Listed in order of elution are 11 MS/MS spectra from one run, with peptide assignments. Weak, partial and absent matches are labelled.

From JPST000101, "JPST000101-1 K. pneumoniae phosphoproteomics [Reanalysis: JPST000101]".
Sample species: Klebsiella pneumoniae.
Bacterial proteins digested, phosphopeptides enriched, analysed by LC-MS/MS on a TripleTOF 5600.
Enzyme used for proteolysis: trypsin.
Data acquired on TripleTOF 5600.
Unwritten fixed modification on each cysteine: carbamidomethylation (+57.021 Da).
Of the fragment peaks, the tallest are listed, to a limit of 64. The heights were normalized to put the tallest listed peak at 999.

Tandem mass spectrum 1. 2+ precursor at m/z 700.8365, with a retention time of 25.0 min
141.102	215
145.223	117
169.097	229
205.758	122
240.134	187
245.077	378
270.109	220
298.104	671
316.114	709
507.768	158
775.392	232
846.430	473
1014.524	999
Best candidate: EDAAPAAGQNTLDK 90%
Matched intensity: 90% | Termini: one end was not made by the enzyme | Stretches of unproven order: E1-D2, P5-A6, G8-K14
Fragment assignments: 775.392 = y7 | 846.430 = y8 | 1014.524 = y10 | 507.768 = y10 2+ | 245.077 = b2 | 316.114 = b3 | 298.104 = b3-H2O | 141.102 = internal AP-CO | 169.097 = internal AP | 240.134 = internal AAP

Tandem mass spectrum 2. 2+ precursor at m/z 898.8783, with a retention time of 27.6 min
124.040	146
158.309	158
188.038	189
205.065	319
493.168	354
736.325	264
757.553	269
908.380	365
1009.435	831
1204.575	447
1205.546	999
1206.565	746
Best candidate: GM(ox)GESNPVTGN(deam)TCDNVK 80% or GM(ox)GESNPVTGNTCDN(deam)VK 5%
Fragment assignments, taking the likeliest candidate: 736.325 = y6 | 908.380 = y8 | 1009.435 = y9 | 1205.546 = y11 | 205.065 = b2

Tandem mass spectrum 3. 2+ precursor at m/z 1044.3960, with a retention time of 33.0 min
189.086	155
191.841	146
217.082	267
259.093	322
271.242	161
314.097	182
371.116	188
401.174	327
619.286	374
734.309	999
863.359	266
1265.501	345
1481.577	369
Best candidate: REDFAN(deam)ETADDSEAGDSEE 90%
Matched intensity: 83% | Protein match: Small ribosomal subunit protein bS6 (rpsF, A6THB1) | Stretches of unproven order: R1-D3, F4-A5, T8-D11, S12-E13, A14-E19
Fragment assignments: 401.174 = b3 | 619.286 = b5 | 734.309 = b6 | 863.359 = b7 | 1265.501 = b11 | 1481.577 = b13 | 259.093 = y2-H2O | 189.086 = internal SE-CO | 217.082 = internal SE

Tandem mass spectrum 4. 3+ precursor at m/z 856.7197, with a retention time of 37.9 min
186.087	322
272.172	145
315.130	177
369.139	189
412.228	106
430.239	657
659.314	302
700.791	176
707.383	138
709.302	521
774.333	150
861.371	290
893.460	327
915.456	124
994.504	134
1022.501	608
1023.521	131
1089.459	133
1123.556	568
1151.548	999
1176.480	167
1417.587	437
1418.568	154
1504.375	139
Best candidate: EVRPPAGWEEPGSSNNSDNN(deam)GTPR 90%
Matched intensity: 83% | Stretches of unproven order: E1-G7, P11-S13, N19-N20, G21-T22, P23-R24
Fragment assignments: 272.172 = y2 | 430.239 = y4 | 659.314 = y6 | 774.333 = y7 | 861.371 = y8 | 1089.459 = y10 | 1176.480 = y11 | 1417.587 = y14 | 709.302 = y14 2+ | 707.383 = b7 | 893.460 = b8 | 1022.501 = b9 | 1151.548 = b10 | 412.228 = y4-H2O | 700.791 = y14-NH3 2+ | 994.504 = a9 | 1123.556 = a10

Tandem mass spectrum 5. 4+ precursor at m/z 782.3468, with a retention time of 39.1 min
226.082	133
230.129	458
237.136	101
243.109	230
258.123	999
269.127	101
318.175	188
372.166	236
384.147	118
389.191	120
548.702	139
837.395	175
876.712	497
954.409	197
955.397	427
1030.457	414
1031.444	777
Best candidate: AWNQPGNNGQDRDPWGSSKPGGNSEGN(deam)GNK 40% or AWNQPGNN(deam)GQDRDPWGSSKPGGNSEGNGNK 10%
Fragment assignments, taking the likeliest candidate: 318.175 = y3 | 1031.444 = y11 | 837.395 = y17 2+ | 1030.457 = y20 2+ | 258.123 = b2 | 372.166 = b3 | 230.129 = a2 | 243.109 = internal NQ | 269.127 = internal PGN

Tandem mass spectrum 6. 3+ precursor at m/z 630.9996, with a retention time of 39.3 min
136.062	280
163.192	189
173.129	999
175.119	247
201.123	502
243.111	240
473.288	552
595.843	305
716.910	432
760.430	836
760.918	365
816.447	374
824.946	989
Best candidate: NQESELVIHRPN(deam)GQIR 85%
Matched intensity: 63% | Stretches of unproven order: N1-Q2, E5-L6, V7-N12, G13-I15
Fragment assignments: 175.119 = y1 | 473.288 = y4 | 595.843 = y10 2+ | 716.910 = y12 2+ | 760.430 = y13 2+ | 824.946 = y14 2+ | 243.111 = b2 | 816.447 = y14-NH3 2+

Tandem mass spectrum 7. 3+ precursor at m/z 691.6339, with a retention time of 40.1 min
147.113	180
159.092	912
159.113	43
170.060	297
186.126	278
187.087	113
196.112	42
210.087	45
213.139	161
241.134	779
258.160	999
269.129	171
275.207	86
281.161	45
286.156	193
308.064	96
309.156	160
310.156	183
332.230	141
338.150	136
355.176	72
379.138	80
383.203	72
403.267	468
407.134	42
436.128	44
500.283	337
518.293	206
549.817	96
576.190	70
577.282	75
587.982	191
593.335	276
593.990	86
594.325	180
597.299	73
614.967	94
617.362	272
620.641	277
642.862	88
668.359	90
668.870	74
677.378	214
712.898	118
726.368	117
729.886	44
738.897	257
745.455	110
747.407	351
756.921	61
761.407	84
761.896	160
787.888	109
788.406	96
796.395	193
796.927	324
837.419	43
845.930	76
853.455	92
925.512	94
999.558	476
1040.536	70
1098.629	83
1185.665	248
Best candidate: WVS(ph)AS(ph)VSVGS(ph)QKVDAGKK 99%
Matched intensity: 46% | Stretches of unproven order: W1-V2, S3-Q11
Fragment assignments: 147.113 = y1 | 275.207 = y2 | 332.230 = y3 | 403.267 = y4 | 518.293 = y5 | 617.362 = y6 | 745.455 = y7 | 286.156 = b2 | 500.283 = y5-H2O | 999.558 = y10-H3PO4 | 1098.629 = y11-H3PO4 | 549.817 = y11-H3PO4 2+ | 1185.665 = y12-H3PO4 | 593.335 = y12-H3PO4 2+ | 642.862 = y13-H3PO4 2+ | 726.368 = y14-H3PO4 2+ | 355.176 = b3-H3PO4 | 258.160 = a2 | 159.092 = W immonium

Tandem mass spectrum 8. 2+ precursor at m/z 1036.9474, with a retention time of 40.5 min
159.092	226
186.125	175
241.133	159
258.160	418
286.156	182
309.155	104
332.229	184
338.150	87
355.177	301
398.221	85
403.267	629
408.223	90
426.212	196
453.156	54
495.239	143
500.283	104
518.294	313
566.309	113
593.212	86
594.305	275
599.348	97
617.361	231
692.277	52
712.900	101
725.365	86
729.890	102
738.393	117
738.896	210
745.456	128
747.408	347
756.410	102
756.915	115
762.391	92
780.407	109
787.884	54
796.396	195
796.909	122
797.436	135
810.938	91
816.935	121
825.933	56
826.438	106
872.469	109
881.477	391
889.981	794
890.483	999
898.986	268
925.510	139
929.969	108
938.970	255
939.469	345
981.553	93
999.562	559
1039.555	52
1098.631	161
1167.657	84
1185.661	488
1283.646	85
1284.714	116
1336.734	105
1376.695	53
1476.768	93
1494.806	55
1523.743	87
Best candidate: WVS(ph)AS(ph)VSVGS(ph)QKVDAGKK 99%
Matched intensity: 38% | Stretches of unproven order: W1-V2, A4-V6, S7-Q11, G16-K18
Fragment assignments: 332.229 = y3 | 403.267 = y4 | 518.294 = y5 | 617.361 = y6 | 745.456 = y7 | 1283.646 = y12 | 286.156 = b2 | 453.156 = b3 | 500.283 = y5-H2O | 599.348 = y6-H2O | 999.562 = y10-H3PO4 | 1098.631 = y11-H3PO4 | 1185.661 = y12-H3PO4 | 1284.714 = y13-H3PO4 | 355.177 = b3-H3PO4 | 426.212 = b4-H3PO4 | 593.212 = b5-H3PO4 | 692.277 = b6-H3PO4 | 258.160 = a2 | 159.092 = W immonium

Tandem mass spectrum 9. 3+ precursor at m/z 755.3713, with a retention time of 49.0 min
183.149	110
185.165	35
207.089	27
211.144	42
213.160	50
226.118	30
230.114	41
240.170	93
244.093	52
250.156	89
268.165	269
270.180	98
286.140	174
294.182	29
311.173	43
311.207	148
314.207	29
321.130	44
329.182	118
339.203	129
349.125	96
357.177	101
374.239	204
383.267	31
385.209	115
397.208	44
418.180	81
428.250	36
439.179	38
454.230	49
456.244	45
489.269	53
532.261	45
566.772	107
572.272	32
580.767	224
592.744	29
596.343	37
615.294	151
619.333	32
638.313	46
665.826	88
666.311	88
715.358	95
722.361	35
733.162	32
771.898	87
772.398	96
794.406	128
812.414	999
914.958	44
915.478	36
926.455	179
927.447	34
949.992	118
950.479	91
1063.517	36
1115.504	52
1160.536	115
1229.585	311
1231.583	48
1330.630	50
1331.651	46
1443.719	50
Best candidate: GPLADGIVITPS(ph)HNPPEDGGIK 98%
Matched intensity: 74% | Termini: one end was not made by the enzyme | Stretches of unproven order: G1-L3, G6-S12, P16-E17, G19-K22
Fragment assignments: 374.239 = y4 | 489.269 = y5 | 715.358 = y7 | 812.414 = y8 | 926.455 = y9 | 1063.517 = y10 | 532.261 = y10 2+ | 268.165 = b3 | 339.203 = b4 | 454.230 = b5 | 794.406 = y8-H2O | 566.772 = y11-H3PO4 2+ | 1229.585 = y12-H3PO4 | 615.294 = y12-H3PO4 2+ | 1330.630 = y13-H3PO4 | 665.826 = y13-H3PO4 2+ | 1443.719 = y14-H3PO4 | 722.361 = y14-H3PO4 2+ | 771.898 = y15-H3PO4 2+ | 949.992 = y19-H3PO4 2+ | 250.156 = b3-H2O | 240.170 = a3 | 311.207 = a4 | 183.149 = internal PL-CO | 185.165 = internal IV-CO | 211.144 = internal PL | 213.160 = internal IV | 244.093 = internal ADG | 270.180 = internal GIV | 286.140 = internal DGI | 314.207 = internal VIT | 357.177 = internal LADG | 383.267 = internal GIVI | 385.209 = internal DGIV | 397.208 = internal PLAD | 439.179 = internal PPED | 772.398 = y15-H3PO4 2+ M+1

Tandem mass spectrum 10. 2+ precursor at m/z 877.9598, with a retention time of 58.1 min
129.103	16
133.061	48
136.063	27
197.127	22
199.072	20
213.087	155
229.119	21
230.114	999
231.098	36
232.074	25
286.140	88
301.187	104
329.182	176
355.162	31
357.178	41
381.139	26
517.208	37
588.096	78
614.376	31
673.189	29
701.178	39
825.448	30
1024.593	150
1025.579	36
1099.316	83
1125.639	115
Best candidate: N(deam)GLACITPISALNQPGK 85%
Matched intensity: 29% | Stretches of unproven order: N1-L3, P8-Q14, P15-K17
Fragment assignments: 301.187 = y3 | 1024.593 = y10 | 1125.639 = y11 | 286.140 = b3 | 357.178 = b4 | 517.208 = b5 | 129.103 = y1-H2O | 329.182 = a4

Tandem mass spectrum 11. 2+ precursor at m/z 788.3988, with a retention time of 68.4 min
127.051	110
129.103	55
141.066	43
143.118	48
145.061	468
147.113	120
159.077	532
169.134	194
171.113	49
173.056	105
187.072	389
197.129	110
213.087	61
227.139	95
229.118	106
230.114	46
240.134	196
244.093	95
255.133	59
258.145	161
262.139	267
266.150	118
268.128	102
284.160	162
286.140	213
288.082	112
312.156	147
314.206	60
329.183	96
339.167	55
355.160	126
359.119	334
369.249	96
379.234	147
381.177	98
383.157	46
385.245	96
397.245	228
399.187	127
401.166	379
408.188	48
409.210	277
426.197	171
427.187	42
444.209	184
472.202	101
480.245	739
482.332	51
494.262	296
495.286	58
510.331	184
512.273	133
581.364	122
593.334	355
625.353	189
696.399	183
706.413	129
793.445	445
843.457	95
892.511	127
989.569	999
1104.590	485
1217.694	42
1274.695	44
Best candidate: DAN(deam)GIDPVSLIAFDK 99%
Matched intensity: 76% | Protein match: Large ribosomal subunit protein uL4 (rplD, A6TEX1) | Stretches of unproven order: D1-A2
Fragment assignments: 147.113 = y1 | 262.139 = y2 | 409.210 = y3 | 480.245 = y4 | 593.334 = y5 | 706.413 = y6 | 793.445 = y7 | 892.511 = y8 | 989.569 = y9 | 495.286 = y9 2+ | 1104.590 = y10 | 1217.694 = y11 | 1274.695 = y12 | 187.072 = b2 | 359.119 = b4 | 472.202 = b5 | 129.103 = y1-H2O | 159.077 = a2 | 444.209 = a5 | 143.118 = internal GI-CO | 145.061 = internal N(deam)G-CO | 169.134 = internal PV-CO | 171.113 = internal GI | 173.056 = internal N(deam)G | 197.129 = internal PV | 213.087 = internal DP | 229.118 = internal ID | 244.093 = internal AN(deam)G | 266.150 = internal PVS-H2O | 284.160 = internal PVS | 286.140 = internal N(deam)GI | 312.156 = internal DPV | 314.206 = internal SLI | 385.245 = internal SLIA | 397.245 = internal PVSL | 399.187 = internal DPVS | 401.166 = internal N(deam)GID | 510.331 = internal PVSLI | 581.364 = internal PVSLIA